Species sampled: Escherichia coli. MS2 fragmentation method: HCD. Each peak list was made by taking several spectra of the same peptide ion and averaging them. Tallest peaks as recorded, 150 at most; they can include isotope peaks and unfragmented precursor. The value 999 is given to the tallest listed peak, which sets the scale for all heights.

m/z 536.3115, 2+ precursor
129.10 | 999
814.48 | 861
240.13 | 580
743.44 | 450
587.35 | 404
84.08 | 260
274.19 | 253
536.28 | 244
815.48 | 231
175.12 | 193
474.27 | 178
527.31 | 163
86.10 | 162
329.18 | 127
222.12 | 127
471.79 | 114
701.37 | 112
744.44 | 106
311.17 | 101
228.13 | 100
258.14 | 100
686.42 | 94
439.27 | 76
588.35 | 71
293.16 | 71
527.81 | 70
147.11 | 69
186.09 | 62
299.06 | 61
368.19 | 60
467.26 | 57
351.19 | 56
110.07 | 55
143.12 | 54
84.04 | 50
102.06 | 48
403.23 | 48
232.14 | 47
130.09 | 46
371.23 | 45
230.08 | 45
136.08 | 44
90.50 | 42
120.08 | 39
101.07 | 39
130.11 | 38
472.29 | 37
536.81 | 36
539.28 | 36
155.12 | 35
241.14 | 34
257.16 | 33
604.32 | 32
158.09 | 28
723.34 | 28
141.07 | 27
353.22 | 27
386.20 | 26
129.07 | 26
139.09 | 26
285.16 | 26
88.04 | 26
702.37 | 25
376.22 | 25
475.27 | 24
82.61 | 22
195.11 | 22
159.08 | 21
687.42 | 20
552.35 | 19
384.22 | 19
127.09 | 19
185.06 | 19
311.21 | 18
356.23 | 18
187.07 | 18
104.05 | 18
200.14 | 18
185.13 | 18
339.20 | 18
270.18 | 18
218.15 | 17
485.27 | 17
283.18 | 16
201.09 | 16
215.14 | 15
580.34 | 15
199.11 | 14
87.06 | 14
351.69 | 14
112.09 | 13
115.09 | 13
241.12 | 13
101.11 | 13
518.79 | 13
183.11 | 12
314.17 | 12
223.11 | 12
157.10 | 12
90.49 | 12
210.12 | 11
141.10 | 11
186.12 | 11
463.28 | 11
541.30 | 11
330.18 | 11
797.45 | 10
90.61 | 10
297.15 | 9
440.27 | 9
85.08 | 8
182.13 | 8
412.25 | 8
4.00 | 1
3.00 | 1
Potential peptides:
1. EKAGVLAEVR - 99%
Intensity explained: 75% | Cleavages seen: 9 of 9 | Species: Escherichia coli
Fragment annotation: [(84.04, "immonium E-H2O"), (84.08, "immonium K-NH3"), (85.08, "immonium K-NH3 isotope"), (86.10, "immonium L/I"), (101.07, "internal AG-CO"), (101.11, "immonium K"), (102.06, "a1"), (112.09, "immonium R-NH3"), (129.07, "internal AG"), (129.10, "internal GV-CO"), (130.11, "internal GV-CO isotope"), (157.10, "internal GV"), (158.09, "y1-NH3"), (175.12, "y1"), (185.13, "internal LA"), (200.14, "internal KA"), (201.09, "internal AE"), (228.13, "internal AGV"), (240.13, "b2-H2O"), (241.12, "b2-NH3"), (241.14, "b2-H2O isotope"), (257.16, "y2-NH3"), (258.14, "b2"), (270.18, "internal GVL"), (274.19, "y2"), (311.17, "b3-H2O"), (314.17, "internal LAE"), (329.18, "b3"), (330.18, "b3 isotope"), (356.23, "internal KAGV"), (368.19, "b4-H2O"), (386.20, "b4"), (403.23, "y3"), (463.28, "y9-NH3++"), (467.26, "b5-H2O"), (471.79, "y9++"), (472.29, "y9++ isotope"), (474.27, "y4"), (475.27, "y4 isotope"), (485.27, "b5"), (527.31, "precursor-H2O++"), (527.81, "precursor-H2O++ isotope"), (580.34, "b6-H2O"), (587.35, "y5"), (588.35, "y5 isotope"), (686.42, "y6"), (687.42, "y6 isotope"), (743.44, "y7"), (744.44, "y7 isotope"), (797.45, "y8-NH3"), (814.48, "y8"), (815.48, "y8 isotope")]